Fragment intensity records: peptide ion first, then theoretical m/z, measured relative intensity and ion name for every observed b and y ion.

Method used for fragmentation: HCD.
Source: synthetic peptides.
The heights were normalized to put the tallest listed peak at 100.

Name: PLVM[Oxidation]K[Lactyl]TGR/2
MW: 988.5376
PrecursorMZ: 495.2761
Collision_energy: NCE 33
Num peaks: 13
175.119 24 y1+
211.144 100 b2+
232.140 11 y2+
310.213 14 b3+
333.188 21 y3+
340.673 4 y5++
390.208 7 y6++
457.248 60 b4+
533.304 34 y4+
657.364 60 b5+
680.340 57 y5+
779.408 83 y6+
892.492 44 y7+

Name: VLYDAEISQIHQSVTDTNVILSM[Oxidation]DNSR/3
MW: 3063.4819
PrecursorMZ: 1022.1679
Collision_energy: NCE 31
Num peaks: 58
175.119 13 y1+
213.160 91 b2+
262.151 9 y2+
363.148 2 y6++
376.194 19 y3+
376.223 9 b3+
419.690 1 y7++
476.232 13 y8++
491.221 24 y4+
562.287 12 b5+
633.311 1 y11++
638.256 21 y5+
691.330 31 b6+
699.357 1 b12++
725.288 78 y6+
741.349 1 y13++
742.873 6 b13++
792.407 3 b14++
804.414 14 b7+
834.399 2 y15++
838.372 83 y7+
842.931 2 b15++
891.446 4 b8+
900.444 5 b16++
950.968 3 b17++
951.456 100 y8+
966.958 20 y17++
1007.989 9 b18++
1019.504 6 b9+
1023.500 40 y18++
1050.525 16 y9+
1057.524 25 b19++
1087.529 6 y19++
1114.066 1 b20++
1131.045 28 y20++
1132.589 5 b10+
1164.568 19 y10+
1187.587 16 y21++
1252.108 8 y22++
1265.615 14 y11+
1269.647 3 b11+
1287.627 18 y23++
1287.641 18 b23++
1345.140 12 y24++
1345.155 12 b24++
1380.642 5 y12+
1426.672 33 y25++
1445.692 2 b26++
1481.690 14 y13+
1484.738 5 b13+
1580.758 3 y14+
1583.806 6 b14+
1667.791 5 y15+
1684.854 1 b15+
1795.849 4 y16+
1799.881 1 b16+
1900.929 1 b17+
1932.908 2 y17+

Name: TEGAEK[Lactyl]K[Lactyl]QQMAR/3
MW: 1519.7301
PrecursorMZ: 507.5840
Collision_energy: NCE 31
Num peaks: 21
175.119 88 y1+
231.098 60 b2+
246.156 50 y2+
253.131 1 y4++
288.119 25 b3+
344.661 2 b6++
359.156 16 b4+
377.197 54 y3+
417.219 10 y6++
444.719 3 b7++
505.255 93 y4+
517.277 14 y7++
617.316 1 y9++
633.314 100 y5+
645.827 7 y10++
688.315 25 b6+
833.430 34 y6+
888.431 4 b7+
1033.546 8 y7+
1144.548 1 b9+
1162.589 2 y8+